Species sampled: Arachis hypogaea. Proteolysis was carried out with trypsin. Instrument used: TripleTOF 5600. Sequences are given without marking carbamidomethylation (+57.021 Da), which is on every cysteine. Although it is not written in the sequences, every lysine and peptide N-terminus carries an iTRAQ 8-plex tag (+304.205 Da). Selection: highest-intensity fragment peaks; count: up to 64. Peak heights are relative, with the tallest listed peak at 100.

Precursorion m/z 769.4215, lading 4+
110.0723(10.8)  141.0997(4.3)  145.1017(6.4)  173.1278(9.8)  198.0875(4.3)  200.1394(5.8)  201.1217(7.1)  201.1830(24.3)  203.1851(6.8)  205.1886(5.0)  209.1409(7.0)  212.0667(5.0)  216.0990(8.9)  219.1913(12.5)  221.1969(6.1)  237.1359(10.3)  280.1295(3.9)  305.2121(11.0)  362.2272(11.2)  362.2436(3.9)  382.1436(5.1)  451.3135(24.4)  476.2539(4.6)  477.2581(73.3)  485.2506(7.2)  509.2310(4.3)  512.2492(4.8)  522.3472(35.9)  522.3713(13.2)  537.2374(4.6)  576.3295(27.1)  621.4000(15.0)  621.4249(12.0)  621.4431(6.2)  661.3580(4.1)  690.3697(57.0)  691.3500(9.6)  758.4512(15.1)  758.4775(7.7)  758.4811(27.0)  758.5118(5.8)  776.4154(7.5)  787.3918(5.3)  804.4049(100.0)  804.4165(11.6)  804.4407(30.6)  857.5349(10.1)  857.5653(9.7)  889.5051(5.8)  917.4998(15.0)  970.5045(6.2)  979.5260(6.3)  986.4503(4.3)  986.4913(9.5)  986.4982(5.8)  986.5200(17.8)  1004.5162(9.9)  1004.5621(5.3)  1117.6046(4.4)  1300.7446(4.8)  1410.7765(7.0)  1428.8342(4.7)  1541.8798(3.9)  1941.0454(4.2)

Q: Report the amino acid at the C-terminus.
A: Lysine, written K.

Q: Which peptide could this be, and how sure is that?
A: GDVNNISIGSGTNIQDNTLVHVAK
Assignment confidence: 0.99

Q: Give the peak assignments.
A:
451.3135: y1
522.3472: y2
621.4249: y3
758.4811: y4
857.5653: y5
1300.7446: y9
1428.8342: y10
1541.8798: y11
979.5260: y16^2
362.2272: b1
477.2581: b2
576.3295: b3
690.3697: b4
804.4165: b5
917.4998: b6
1004.5162: b7
1117.6046: b8
1410.7765: y10-H2O
1941.0454: y16-NH3
970.5045: y16-H2O^2
787.3918: b5-NH3
986.5200: b7-H2O
776.4154: a5
889.5051: a6
173.1278: int. IS-CO
201.1217: int. IS
110.0723: immonium H
305.2121: cleaved tag

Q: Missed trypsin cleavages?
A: Zero missed sites.

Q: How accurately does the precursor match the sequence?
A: Expected m/z 769.4227; deviation -1.6 ppm.

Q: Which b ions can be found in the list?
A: b1, b2, b3, b4, b5, b6, b7 and b8.

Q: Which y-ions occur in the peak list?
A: y1, y2, y3, y4, y5, y9, y10, y11 and y16.